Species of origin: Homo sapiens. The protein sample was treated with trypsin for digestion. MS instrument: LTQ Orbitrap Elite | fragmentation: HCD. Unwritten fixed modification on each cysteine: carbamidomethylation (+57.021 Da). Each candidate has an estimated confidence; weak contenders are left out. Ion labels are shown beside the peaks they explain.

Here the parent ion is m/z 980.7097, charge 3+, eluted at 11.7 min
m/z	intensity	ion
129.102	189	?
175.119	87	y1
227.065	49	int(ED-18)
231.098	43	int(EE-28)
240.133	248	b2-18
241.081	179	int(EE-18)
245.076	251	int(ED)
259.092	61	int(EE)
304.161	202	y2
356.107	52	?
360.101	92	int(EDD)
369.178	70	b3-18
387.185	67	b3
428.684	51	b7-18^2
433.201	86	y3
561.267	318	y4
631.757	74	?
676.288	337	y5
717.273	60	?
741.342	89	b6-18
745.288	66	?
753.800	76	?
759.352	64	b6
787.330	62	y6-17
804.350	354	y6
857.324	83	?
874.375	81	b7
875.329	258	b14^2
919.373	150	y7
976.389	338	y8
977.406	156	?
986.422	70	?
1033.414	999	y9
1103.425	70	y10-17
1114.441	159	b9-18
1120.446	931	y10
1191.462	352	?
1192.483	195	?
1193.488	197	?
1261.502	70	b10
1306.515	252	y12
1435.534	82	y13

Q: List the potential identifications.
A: EKEKEDDEEEEDEDASGGDQDQEER [confident]

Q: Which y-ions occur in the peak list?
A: y1, y2, y3, y4, y5, y6, y7, y8, y9, y10, y12 and y13.

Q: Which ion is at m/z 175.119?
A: m/z 175.119 is labelled y1, which refers to the last residue (R), charge 1+.

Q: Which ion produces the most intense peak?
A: You are looking at y9 at m/z 1033.414, which corresponds to the last 9 residues (GGDQDQEER), charge 1+.

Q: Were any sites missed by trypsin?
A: Total missed: 2 (after K2 and K4).